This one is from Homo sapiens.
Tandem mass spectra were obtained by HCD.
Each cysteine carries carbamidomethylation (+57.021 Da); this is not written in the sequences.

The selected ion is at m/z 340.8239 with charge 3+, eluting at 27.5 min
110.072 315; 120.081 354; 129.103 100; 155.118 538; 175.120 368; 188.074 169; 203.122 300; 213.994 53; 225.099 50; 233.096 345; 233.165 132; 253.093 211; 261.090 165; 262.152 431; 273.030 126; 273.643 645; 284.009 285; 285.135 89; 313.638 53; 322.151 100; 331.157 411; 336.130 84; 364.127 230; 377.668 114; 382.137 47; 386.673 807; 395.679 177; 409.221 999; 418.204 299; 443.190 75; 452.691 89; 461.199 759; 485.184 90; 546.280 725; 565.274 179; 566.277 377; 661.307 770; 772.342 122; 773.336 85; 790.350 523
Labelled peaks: y1 = 175.120 | y2 = 262.152 | y3 = 409.221 | y4 = 546.280 | y4^2 = 273.643 | y5 = 661.307 | y5^2 = 331.157 | y6 = 790.350 | y6^2 = 395.679 | y7^2 = 461.199 | y5-H2O^2 = 322.151 | y6-H2O = 772.342 | y6-H2O^2 = 386.673 | y7-NH3^2 = 452.691 | a2 = 203.122 | DH-CO internal = 225.099 | MQ(deam)-CO internal = 233.096 | DH internal = 253.093 | MQ(deam) internal = 261.090 | HF internal = 285.135 | Q(deam)DH internal = 382.137 | Imm-H = 110.072 | Imm-F = 120.081
Top candidate: VMQ(deam)DHFSR (99%)
Mods: deamidation on Q3
Elemental formula: C43H65N13O14S
Theoretical neutral mass: 1019.4495 Da
Mass error: +0.4 ppm
Cleavages seen: 7 of 7
Species: Homo sapiens
Observed mass: 1019.450 Da
Order not shown by the fragments: none